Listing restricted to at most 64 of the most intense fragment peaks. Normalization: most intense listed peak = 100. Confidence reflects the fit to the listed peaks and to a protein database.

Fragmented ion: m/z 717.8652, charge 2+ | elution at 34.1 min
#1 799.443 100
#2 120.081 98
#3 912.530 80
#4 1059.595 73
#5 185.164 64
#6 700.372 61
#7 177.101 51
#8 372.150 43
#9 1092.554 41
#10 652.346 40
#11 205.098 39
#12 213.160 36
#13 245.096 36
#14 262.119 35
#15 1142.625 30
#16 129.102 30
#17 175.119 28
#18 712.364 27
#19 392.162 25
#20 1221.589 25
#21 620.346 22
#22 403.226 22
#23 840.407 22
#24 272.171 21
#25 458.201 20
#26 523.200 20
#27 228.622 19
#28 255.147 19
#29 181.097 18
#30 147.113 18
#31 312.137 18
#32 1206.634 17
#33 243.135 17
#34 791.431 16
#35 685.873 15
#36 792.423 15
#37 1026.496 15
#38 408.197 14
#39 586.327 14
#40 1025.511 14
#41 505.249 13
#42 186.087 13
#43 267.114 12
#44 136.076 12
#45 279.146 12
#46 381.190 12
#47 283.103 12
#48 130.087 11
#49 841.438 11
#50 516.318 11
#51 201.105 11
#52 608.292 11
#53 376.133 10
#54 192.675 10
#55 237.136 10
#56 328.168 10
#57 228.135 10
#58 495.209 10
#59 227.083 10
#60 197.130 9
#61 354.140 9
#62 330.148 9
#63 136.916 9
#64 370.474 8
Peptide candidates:
1. MPM[Oxidation]FIVNTNVPR (prob. 0.95)
2. M[Oxidation]PMFIVNTNVPR (prob. 0.05)
Too few site-determining ions to place the modification firmly.
Modifications: oxidation on M3; Chemical formula: C63H103N17O17S2; Mass error: -0.1 ppm; Cleavages seen: 9 of 11; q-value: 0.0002; Source protein: Macrophage migration inhibitory factor (MIF, P14174); Precursor neutral mass: 1433.716 Da
Assigned peaks (best match):
#1 799.443 100 [y7]
#2 120.081 98 [F immonium]
#3 912.530 80 [y8]
#4 1059.595 73 [y9]
#5 185.164 64 [n/a]
#6 700.372 61 [y6]
#7 177.101 51 [n/a]
#8 372.150 43 [n/a]
#9 1092.554 41 [n/a]
#10 652.346 40 [y11^2]
#11 205.098 39 [n/a]
#12 213.160 36 [n/a]
#13 245.096 36 [n/a]
#14 262.119 35 [n/a]
#15 1142.625 30 [y10-64]
#16 129.102 30 [n/a]
#17 175.119 28 [y1]
#18 712.364 27 [n/a]
#19 392.162 25 [internal PM[Oxidation]F]
#20 1221.589 25 [n/a]
#21 620.346 22 [y11-64^2]
#22 403.226 22 [n/a]
#23 840.407 22 [n/a]
#24 272.171 21 [y2]
#25 458.201 20 [n/a]
#26 523.200 20 [b4]
#27 228.622 19 [n/a]
#28 255.147 19 [y2-17]
#29 181.097 18 [n/a]
#30 147.113 18 [n/a]
#31 312.137 18 [b3-64]
#32 1206.634 17 [y10]
#33 243.135 17 [n/a]
#34 791.431 16 [n/a]
#35 685.873 15 [n/a]
#36 792.423 15 [n/a]
#37 1026.496 15 [n/a]
#38 408.197 14 [internal M[Oxidation]FI]
#39 586.327 14 [y5]
#40 1025.511 14 [n/a]
#41 505.249 13 [internal PM[Oxidation]FI]
#42 186.087 13 [n/a]
#43 267.114 12 [n/a]
#44 136.076 12 [n/a]
#45 279.146 12 [n/a]
#46 381.190 12 [n/a]
#47 283.103 12 [n/a]
#48 130.087 11 [n/a]
#49 841.438 11 [n/a]
#50 516.318 11 [n/a]
#51 201.105 11 [a2]
#52 608.292 11 [n/a]
#53 376.133 10 [b3]
#54 192.675 10 [n/a]
#55 237.136 10 [n/a]
#56 328.168 10 [n/a]
#57 228.135 10 [n/a]
#58 495.209 10 [a4]
#59 227.083 10 [n/a]
#60 197.130 9 [n/a]
#61 354.140 9 [n/a]
#62 330.148 9 [n/a]
#63 136.916 9 [n/a]
#64 370.474 8 [n/a]

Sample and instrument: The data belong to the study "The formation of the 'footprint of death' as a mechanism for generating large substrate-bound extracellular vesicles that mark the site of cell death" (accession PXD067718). Species of origin: Homo sapiens. A431 cells treated with ABT-737 plus S63845; FOOD enriched in situ by PBS washes and trypsin/EDTA, lysed; SDS-PAGE, 10 bands per lane, in-gel trypsin digestion; nano-LC C18, Orbitrap Eclipse, positive DDA, HCD. Sample conditions: strain: A431; treatment: BH3-mimetic cocktail (ABT-737 plus S63845); dose: 2.5 µM ABT-737, 0.5 µM S63845. The enzyme used for digestion was trypsin. Instrument = Orbitrap Eclipse; fragmentation = HCD.